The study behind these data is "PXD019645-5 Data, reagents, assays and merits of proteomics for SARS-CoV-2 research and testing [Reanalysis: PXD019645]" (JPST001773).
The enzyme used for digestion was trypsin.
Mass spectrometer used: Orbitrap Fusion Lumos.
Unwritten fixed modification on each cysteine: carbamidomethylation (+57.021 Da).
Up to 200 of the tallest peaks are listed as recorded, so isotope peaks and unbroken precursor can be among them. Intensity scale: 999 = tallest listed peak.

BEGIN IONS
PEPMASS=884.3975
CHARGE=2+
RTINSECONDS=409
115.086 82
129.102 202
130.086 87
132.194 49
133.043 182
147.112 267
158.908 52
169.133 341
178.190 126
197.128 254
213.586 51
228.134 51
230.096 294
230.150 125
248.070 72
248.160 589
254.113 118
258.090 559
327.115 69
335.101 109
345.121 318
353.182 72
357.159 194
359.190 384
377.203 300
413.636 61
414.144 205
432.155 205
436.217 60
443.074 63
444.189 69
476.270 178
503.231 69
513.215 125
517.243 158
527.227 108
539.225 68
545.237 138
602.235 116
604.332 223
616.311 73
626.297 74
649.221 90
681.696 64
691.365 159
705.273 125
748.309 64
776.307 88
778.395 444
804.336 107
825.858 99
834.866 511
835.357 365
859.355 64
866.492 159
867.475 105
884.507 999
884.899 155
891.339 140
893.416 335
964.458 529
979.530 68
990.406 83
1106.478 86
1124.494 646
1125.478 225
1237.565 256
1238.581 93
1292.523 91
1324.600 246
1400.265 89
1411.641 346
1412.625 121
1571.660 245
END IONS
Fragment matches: 147.112 (y1); 248.160 (y2); 377.203 (y3); 476.270 (y4); 604.332 (y6); 691.365 (y7); 778.395 (y8); 893.416 (y9); 964.458 (y10); 1124.494 (y11); 1237.565 (y12); 1324.600 (y13); 1411.641 (y14); 1571.660 (y15); 834.866 (y16++); 197.128 (b2); 357.159 (b3); 444.189 (b4); 804.336 (b7); 990.406 (b9); 1292.523 (b13); 129.102 (y1-H2O); 130.086 (y1-NH3); 230.150 (y2-H2O); 359.190 (y3-H2O); 1106.478 (y11-H2O); 825.858 (y16-H2O++); 513.215 (b5-H2O); 626.297 (b6-H2O); 169.133 (a2); 228.134 (internal-GAV); 230.096 (internal-PC-CO); 248.070 (internal-CS); 258.090 (internal-PC); 335.101 (internal-CSS); 345.121 (internal-PCS); 432.155 (internal-PCSS); 545.237 (internal-PCSSL); 705.273 (internal-PCSSLC); 133.043 (imm C(cam))
Sequence: VPCSSLCADSSGAVETK - 0.99
Formula: C70H118N20O29S2; Mass error: -0.6 ppm; Bond coverage: 15 of 16; Neutral mass: 1766.780 Da